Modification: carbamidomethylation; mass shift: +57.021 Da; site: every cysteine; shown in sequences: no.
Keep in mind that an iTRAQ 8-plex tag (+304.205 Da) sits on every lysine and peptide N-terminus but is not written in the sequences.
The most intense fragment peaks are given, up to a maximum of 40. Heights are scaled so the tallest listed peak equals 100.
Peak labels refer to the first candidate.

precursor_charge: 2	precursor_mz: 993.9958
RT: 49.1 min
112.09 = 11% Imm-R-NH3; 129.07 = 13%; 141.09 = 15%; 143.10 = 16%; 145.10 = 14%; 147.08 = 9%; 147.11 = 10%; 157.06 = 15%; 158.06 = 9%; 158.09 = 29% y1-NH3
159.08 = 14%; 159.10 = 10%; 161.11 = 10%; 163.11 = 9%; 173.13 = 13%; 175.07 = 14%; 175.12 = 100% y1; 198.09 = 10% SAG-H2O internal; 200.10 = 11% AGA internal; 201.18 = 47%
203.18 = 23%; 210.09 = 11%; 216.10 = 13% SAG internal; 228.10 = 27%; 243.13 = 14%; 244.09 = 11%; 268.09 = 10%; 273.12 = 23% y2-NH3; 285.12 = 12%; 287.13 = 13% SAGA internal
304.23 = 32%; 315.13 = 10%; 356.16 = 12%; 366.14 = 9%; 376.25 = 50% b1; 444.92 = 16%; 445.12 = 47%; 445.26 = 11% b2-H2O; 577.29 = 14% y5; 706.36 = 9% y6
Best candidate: ASSSSASSAGALESSLDR [about even]

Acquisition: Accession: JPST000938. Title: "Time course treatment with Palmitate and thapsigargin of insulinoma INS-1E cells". Biological source: Rattus rattus. The sample: material: INS-1E insulinoma cells; strain: INS-1E. Protease used: trypsin. Measured on LTQ Orbitrap Velos (HCD).